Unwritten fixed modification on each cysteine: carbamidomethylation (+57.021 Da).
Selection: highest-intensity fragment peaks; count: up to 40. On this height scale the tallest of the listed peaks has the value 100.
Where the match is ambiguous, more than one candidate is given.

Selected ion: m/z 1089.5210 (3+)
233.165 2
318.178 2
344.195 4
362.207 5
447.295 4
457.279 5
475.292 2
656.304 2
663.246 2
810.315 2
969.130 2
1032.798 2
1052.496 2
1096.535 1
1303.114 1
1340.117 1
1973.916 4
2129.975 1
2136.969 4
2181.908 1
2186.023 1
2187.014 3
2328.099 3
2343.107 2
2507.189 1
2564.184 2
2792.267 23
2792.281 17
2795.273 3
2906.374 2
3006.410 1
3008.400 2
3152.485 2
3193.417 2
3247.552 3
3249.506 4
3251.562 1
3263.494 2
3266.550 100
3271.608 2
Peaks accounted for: 1973.916 y(17)+, 2136.969 y(18)+, 2792.267 y(24)+, 3006.410 y(26)+, 362.207 b(3)+, 475.292 b(4)+, 344.195 b(3)-H2O+, 457.279 b(4)-H2O+, 233.165 a(2)+, 447.295 a(4)+, 3266.550 precursor+
Peptide: IFTLPGDCLIYPAHDYHGFTVSTVEEER
Confidence in the match: 60%
Could also be: none of these (prob. 40%)
Observed mass: 3265.541 Da

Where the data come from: Sample species: Homo sapiens. Cleaved with trypsin. MS/MS acquired on timsTOF Pro. Note that fragments of known charge are reported as if singly charged.